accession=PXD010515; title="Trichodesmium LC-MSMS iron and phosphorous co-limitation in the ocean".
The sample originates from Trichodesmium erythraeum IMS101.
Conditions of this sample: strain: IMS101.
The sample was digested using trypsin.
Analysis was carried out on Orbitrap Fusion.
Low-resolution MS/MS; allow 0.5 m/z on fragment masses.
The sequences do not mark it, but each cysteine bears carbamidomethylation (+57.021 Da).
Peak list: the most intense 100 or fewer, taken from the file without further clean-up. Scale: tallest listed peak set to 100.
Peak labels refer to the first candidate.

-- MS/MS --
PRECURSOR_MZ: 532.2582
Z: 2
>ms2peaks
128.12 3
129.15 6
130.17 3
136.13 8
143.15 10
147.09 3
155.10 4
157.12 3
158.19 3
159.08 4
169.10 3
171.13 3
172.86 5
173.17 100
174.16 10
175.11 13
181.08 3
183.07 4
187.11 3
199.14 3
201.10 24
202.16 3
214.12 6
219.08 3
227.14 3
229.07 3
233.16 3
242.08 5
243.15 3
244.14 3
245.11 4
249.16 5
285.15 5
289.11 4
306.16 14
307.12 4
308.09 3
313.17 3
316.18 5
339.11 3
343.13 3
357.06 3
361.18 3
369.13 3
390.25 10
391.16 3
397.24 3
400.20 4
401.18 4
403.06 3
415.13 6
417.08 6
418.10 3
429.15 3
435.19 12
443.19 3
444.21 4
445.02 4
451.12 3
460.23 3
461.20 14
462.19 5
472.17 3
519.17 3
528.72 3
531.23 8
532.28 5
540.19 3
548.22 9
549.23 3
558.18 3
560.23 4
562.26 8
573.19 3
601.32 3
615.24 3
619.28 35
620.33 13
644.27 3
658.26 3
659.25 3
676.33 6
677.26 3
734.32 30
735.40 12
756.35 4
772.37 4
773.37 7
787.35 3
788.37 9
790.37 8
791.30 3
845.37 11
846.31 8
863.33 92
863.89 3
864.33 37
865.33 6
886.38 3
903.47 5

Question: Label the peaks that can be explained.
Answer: 175.11 y1, 306.16 y2, 435.19 y3, 548.22 y4, 619.28 y5, 734.32 y6, 863.33 y7, 201.10 b2, 157.12 y1-H2O, 289.11 y2-NH3, 845.37 y7-H2O, 183.07 b2-H2O, 173.17 a2, 549.23 y4 iso1, 620.33 y5 iso1, 735.40 y6 iso1

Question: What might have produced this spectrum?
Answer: TVEDALEMR
Posterior probability: 99%